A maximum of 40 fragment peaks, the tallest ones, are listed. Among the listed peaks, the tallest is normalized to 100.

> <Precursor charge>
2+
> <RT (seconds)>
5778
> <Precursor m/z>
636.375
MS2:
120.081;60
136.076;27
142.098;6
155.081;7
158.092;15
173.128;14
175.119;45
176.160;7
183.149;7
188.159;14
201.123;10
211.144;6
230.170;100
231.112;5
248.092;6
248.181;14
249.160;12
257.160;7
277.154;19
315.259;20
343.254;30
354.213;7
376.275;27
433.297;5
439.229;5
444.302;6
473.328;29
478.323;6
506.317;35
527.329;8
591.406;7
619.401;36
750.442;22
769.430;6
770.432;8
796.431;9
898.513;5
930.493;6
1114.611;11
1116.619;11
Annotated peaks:
- imm(F), 120.081
- imm(Y), 136.076
- y1-NH3, 158.092
- int. TV-CO, 173.128
- y1, 175.119
- int. TV, 201.123
- intact tag, 230.170
- int. YL-CO, 249.160
- y2-NH3, 257.160
- int. YL, 277.154
- a1, 315.259
- b1, 343.254
- a2, 478.323
- b2, 506.317
- a3, 591.406
- b3, 619.401
- b4, 750.442
Likeliest peptide: (tmt)-LYLMFTVR
ID confidence: 99%
Also possible: none
Formula: C58[13C]4H99N12[15N]O13S | Cleavages seen: 5 of 7 | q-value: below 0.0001 | Protein: Peroxisomal coenzyme A diphosphatase NUDT7 (Nudt7, Q99P30) | Location: 53-60 | Species: Mus musculus

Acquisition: This one is from Mus musculus. Recorded for this sample: material: liver. Enzyme used for proteolysis: trypsin. Which instrument? Q Exactive HF.